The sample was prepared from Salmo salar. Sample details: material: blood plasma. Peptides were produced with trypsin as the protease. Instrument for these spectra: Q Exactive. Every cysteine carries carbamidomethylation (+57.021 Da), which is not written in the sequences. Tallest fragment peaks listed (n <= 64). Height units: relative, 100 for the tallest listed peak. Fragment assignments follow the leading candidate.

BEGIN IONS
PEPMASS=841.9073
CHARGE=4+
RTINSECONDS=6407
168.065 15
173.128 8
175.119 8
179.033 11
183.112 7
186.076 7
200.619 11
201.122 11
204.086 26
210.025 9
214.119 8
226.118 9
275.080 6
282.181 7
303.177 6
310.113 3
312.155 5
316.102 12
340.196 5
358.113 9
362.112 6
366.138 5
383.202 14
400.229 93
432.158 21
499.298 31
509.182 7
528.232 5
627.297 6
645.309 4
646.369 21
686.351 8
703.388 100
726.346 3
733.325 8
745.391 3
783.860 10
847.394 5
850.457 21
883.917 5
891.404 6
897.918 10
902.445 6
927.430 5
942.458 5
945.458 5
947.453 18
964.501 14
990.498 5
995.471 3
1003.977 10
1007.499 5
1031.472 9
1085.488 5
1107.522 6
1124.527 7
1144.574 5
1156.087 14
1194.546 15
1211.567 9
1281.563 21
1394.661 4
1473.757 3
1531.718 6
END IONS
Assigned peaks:
| m/z | ion |
|---|---|
| 175.119 | y1 +R |
| 303.177 | y3 +AG |
| 400.229 | y4 +P |
| 200.619 | y4^2 |
| 499.298 | y5 +V |
| 646.369 | y6 +F |
| 703.388 | y7 +G |
| 850.457 | y8 +F |
| 964.501 | y9 +N |
| 1124.527 | y10 +C |
| 1211.567 | y11 +S |
| 201.122 | b2 +VT |
| 645.309 | b6 |
| 902.445 | b8 +KE |
| 1194.546 | b10 +EY |
| 726.346 | b12^2 +KE |
| 783.860 | b13^2 +D |
| 897.918 | b15^2 +DI |
| 947.453 | b16^2 +V |
| 1531.718 | b26^2 |
| 383.202 | y4-NH3 |
| 183.112 | b2-H2O |
| 312.155 | b3-H2O |
| 528.232 | b5-H2O |
| 627.297 | b6-H2O |
| 995.471 | b17-NH3^2 |
| 173.128 | a2 |
| 226.118 | internal PAG |
| 275.080 | internal CN |
| 362.112 | internal SCN |
| 509.182 | internal FSCN |
Top candidate: VTEESVKEEYKEDDIVLFSCNFGFVPAGR - 0.99
Error: +0.9 ppm
Share of listed intensity explained: 64%
Bonds covered: 18 of 28
Protein: Complement factor H (cfhl5, A0ABM3CBB4)
Protein positions: 52-80
Precursor neutral mass: 3363.600 Da
Residues the ladder does not order: V1-T2, E3-V6, K7-E8, E9-Y10, K11-E12, D14-I15, L17-F18, A27-G28